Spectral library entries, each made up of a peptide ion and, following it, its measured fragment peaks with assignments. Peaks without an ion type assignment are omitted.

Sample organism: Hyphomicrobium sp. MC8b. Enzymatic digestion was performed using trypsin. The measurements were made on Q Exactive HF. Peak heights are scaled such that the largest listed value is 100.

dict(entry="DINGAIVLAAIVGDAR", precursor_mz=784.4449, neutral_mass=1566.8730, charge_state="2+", mzs=[1225.718, 1168.697, 1097.667, 984.582, 885.513, 772.430, 701.395, 683.372, 630.354, 584.297, 517.274, 471.218, 454.196, 443.224, 418.207, 400.184, 356.193, 315.166, 285.155, 256.164, 246.156, 243.108, 242.150, 229.115, 228.133, 213.160, 201.123, 185.165, 185.129, 175.119, 172.072, 158.092], intensities=[14, 6, 65, 98, 76, 65, 42, 5, 19, 6, 11, 28, 14, 15, 12, 14, 17, 11, 6, 5, 100, 36, 12, 21, 5, 5, 48, 10, 14, 33, 16, 5], ann=["y13", "y12", "y11", "y10", "y9", "y8", "y7", "b7", "y6", "b6", "y5", "b5", "b5-NH3", "a5", "y4", "b4", "internal-INGA", "a3", "internal-ING", "internal-LAA", "y2", "internal-NGA", "internal-GAI", "b2", "internal-IN", "internal-IV", "a2", "internal-IV-CO", "internal-AI", "y1", "internal-NG", "y1-NH3"])
Probability: 0.99

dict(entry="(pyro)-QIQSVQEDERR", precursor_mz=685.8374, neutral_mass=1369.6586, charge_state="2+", mzs=[1001.471, 815.363, 677.325, 521.271, 460.262, 440.214, 422.203, 353.181, 331.221, 225.124, 197.128, 175.119, 112.087, 101.071], intensities=[10, 15, 11, 14, 25, 10, 61, 50, 26, 10, 10, 100, 29, 28], ann=["y8-NH3", "y6-NH3", "prec-NH3^2", "b5-H2O", "y3", "b4", "b4-H2O", "b3", "y2", "b2", "a2", "y1", "imm R-NH3", "imm Q"])
Probability: 0.99

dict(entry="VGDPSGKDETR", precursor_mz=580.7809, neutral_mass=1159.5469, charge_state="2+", mzs=[889.441, 792.384, 705.353, 648.333, 614.276, 531.247, 520.234, 445.223, 405.210, 396.693, 353.179, 276.166, 272.123, 185.092, 175.120, 157.097, 129.102, 84.081], intensities=[59, 54, 44, 7, 6, 4, 21, 100, 18, 21, 4, 35, 14, 18, 14, 25, 7, 4], ann=["y8", "y7", "y6", "y5", "internal-PSGKDE", "y10^2", "y4", "y8^2", "y3", "y7^2", "y6^2", "y2", "b3", "internal-PS", "y1", "b2", "a2", "imm K-NH3"])
Probability: 0.99

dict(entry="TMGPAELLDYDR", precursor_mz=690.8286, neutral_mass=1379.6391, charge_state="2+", mzs=[1148.557, 1091.542, 994.482, 923.446, 905.431, 794.404, 681.322, 568.238, 551.213, 546.269, 453.210, 411.225, 355.162, 298.141, 290.116, 233.095, 226.118, 205.100, 175.119, 169.097, 158.091, 155.081, 141.102, 136.076, 127.087, 104.053, 102.055], intensities=[84, 26, 59, 61, 13, 73, 73, 43, 7, 6, 72, 12, 6, 29, 6, 22, 25, 77, 100, 31, 5, 42, 22, 27, 35, 13, 5], ann=["y10", "y9", "y8", "y7", "y7-H2O", "y6", "y5", "y4", "y4-NH3", "y9^2", "y3", "internal-PAEL", "internal-GPAE", "internal-PAE", "b3", "b2", "internal-GPA", "a2", "y1", "internal-PA", "y1-NH3", "internal-GP", "internal-PA-CO", "imm Y", "internal-GP-CO", "imm M", "imm E"])
Probability: 0.99